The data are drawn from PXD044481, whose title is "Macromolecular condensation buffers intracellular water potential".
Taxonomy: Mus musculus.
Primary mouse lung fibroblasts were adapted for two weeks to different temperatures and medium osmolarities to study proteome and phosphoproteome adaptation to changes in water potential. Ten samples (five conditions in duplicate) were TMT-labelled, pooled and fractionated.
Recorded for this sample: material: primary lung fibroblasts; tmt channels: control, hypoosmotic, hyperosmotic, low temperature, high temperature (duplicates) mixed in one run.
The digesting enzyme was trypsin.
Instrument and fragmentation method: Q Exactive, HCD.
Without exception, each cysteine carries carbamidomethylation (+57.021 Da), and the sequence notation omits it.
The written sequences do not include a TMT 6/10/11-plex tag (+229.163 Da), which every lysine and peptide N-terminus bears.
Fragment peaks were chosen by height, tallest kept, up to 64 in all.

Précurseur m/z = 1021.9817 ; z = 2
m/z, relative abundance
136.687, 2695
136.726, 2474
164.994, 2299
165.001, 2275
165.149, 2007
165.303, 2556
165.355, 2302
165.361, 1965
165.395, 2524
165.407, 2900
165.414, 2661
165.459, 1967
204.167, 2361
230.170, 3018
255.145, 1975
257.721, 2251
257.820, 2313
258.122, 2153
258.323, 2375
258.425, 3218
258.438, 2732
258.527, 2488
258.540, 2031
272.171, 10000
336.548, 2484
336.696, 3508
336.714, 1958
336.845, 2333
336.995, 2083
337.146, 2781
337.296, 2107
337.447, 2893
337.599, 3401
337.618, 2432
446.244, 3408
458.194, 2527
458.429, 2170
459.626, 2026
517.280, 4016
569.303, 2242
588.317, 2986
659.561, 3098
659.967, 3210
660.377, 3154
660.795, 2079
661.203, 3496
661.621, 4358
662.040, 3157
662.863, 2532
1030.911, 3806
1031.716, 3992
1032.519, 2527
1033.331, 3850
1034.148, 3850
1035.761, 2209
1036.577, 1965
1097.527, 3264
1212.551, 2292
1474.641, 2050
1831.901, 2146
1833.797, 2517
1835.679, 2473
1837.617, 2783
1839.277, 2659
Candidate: SEAAAGDDGSQQQPAEPR [high]
Modifications: only the fixed ones | Calculated mass: 2041.9504 Da | Precursor mass error: -0.7 ppm | Share of listed intensity explained: 19% | Precursor neutral mass: 2041.949 Da | Stretches of unproven order: S1-E2, A5-D7, G9-Q13, P14-E16, P17-R18
What each peak is:
230.170 → tag ion
255.145 → y2-NH3
272.171 → y2
446.244 → b2
517.280 → b3
569.303 → y5
588.317 → b4
1097.527 → y10
1212.551 → y11